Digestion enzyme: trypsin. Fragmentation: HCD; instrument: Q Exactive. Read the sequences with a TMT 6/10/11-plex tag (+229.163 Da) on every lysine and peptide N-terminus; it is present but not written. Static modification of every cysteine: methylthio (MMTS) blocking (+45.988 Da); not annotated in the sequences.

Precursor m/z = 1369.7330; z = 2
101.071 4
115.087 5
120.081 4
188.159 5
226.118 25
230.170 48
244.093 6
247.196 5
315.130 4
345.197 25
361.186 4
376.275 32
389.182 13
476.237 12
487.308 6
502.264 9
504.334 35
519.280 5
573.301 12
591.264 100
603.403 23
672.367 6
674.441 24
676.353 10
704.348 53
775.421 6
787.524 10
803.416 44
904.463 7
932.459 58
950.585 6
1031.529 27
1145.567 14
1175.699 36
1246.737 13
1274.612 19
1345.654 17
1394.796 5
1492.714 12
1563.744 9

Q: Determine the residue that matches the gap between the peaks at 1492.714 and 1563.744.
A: The distance between the peaks is 71.030, which fits the residue mass of alanine (A), 71.037.

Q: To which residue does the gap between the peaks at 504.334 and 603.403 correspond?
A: gap=99.069; residue=valine (V); residue mass=99.068

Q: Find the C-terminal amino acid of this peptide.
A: Lysine (K).

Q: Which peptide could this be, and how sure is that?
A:
- DMDLVEVNEAFAPQYLAVQK: 0.99

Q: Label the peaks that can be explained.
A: {"101.071": "imm. Q", "120.081": "imm. F", "226.118": "int PQ", "230.170": "whole tag", "244.093": "int NE", "315.130": "int NEA", "345.197": "b1", "376.275": "y1", "389.182": "int PQY", "476.237": "b2", "487.308": "y2-17", "502.264": "int PQYL", "504.334": "y2", "573.301": "int PQYLA", "591.264": "b3", "603.403": "y3", "672.367": "int PQYLAV", "674.441": "y4", "676.353": "a4", "704.348": "b4", "775.421": "a5", "787.524": "y5", "803.416": "b5", "904.463": "a6", "932.459": "b6", "950.585": "y6", "1031.529": "b7", "1145.567": "b8", "1175.699": "y8", "1246.737": "y9", "1274.612": "b9", "1345.654": "b10", "1492.714": "b11", "1563.744": "b12"}

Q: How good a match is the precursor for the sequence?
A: Against the calculated m/z of 1369.7274, the error is +4.1 ppm.

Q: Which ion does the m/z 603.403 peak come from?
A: You are looking at y3 at m/z 603.403, which corresponds to the last 3 residues (VQK), charge 1+.

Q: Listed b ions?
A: b1, b2, b3, b4, b5, b6, b7, b8, b9, b10, b11 and b12.

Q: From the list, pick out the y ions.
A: y1, y2, y3, y4, y5, y6, y8 and y9.